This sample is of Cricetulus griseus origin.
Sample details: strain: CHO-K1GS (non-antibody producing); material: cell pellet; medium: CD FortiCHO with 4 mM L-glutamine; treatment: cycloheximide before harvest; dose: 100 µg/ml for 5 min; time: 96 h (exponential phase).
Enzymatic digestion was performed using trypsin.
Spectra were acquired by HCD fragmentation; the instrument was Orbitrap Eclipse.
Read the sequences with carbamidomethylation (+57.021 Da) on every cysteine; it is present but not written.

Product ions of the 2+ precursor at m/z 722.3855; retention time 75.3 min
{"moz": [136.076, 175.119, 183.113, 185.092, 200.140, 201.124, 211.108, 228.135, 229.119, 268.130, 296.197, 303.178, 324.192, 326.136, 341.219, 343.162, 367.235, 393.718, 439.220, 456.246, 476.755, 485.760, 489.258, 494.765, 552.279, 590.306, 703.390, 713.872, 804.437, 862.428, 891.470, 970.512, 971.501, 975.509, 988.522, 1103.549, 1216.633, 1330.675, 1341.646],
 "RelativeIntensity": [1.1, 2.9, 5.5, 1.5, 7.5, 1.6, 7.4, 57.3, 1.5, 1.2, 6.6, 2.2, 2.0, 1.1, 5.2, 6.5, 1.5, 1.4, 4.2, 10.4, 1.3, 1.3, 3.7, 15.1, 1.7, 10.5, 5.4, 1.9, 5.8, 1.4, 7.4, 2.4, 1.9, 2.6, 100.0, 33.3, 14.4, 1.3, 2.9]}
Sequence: LNIDPSTITWQR - 99%
Mods: none
Chemical formula: C64H102N18O20
Mass error: +3.2 ppm
Matched intensity: 93%
Backbone bonds with an ion: 11 of 11
Taxon: Cricetulus griseus
Observed mass: 1442.756 Da
Order not shown by the fragments: none
Peak identities: 175.119 [y1] | 303.178 [y2] | 489.258 [y3] | 590.306 [y4] | 703.390 [y5] | 804.437 [y6] | 891.470 [y7] | 988.522 [y8] | 494.765 [y8 2+] | 1103.549 [y9] | 552.279 [y9 2+] | 1216.633 [y10] | 1330.675 [y11] | 228.135 [b2] | 341.219 [b3] | 456.246 [b4] | 393.718 [y6-H2O 2+] | 970.512 [y8-H2O] | 971.501 [y8-NH3] | 485.760 [y8-H2O 2+] | 211.108 [b2-NH3] | 324.192 [b3-NH3] | 439.220 [b4-NH3] | 200.140 [a2] | 713.872 [parent-NH3 2+] | 185.092 [internal-PS] | 201.124 [internal-ID-CO] | 229.119 [internal-ID] | 343.162 [internal-NID]